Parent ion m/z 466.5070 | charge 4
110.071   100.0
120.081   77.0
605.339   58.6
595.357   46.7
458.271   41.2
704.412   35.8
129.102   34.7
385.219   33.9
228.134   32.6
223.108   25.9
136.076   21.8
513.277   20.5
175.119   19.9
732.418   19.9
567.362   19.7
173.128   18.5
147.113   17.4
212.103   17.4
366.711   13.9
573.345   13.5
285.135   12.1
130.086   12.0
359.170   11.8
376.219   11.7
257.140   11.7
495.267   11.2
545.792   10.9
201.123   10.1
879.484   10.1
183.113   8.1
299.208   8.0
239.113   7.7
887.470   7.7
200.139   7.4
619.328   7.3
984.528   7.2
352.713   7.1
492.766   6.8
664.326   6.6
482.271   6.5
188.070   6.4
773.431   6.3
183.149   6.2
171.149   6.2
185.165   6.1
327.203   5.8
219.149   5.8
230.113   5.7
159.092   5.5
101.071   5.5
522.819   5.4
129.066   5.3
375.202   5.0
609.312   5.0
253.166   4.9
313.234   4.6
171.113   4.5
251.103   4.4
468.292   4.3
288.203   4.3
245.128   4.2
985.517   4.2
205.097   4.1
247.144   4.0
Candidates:
1. IRDPIHFPNFIHTQK [high, 99%]
Modifications: none
Molecular formula: C87H131N25O21
Monoisotopic mass: 1861.9951 Da
Explained intensity: 59%
Bond coverage: 11 of 14
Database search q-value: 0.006
Measured neutral mass: 1861.999 Da
Specificity: one end was not made by the enzyme
Order not fixed by the main ion series: I1-D3, T13-Q14
Assignments: 110.071 immonium H; 120.081 immonium F; 595.357 b5; 129.102 y1-H2O; 385.219 b3; 513.277 y4; 732.418 b6; 567.362 a5; 147.113 y1; 212.103 int(PN); 366.711 b6++; 285.135 int(HF); 130.086 y1-NH3; 359.170 int(FPN); 376.219 y3; 257.140 y4++; 495.267 y4-H2O; 545.792 b9++; 879.484 b7; 239.113 int(HT); 887.470 y7; 619.328 b10++; 984.528 y8; 492.766 y8++; 482.271 b4; 773.431 y6; 230.113 int(TQ); 101.071 immonium Q; 375.202 int(NFI); 609.312 int(PNFIH); 253.166 b2-NH3; 245.128 int(FP)

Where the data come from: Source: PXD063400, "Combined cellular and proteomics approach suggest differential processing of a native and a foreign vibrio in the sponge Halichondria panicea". Conditions of this sample: organism: Halichondria panicea; material: dissociated sponge cells. Protease used: trypsin. Peptides were fragmented with HCD and the spectra were recorded on Q Exactive Plus.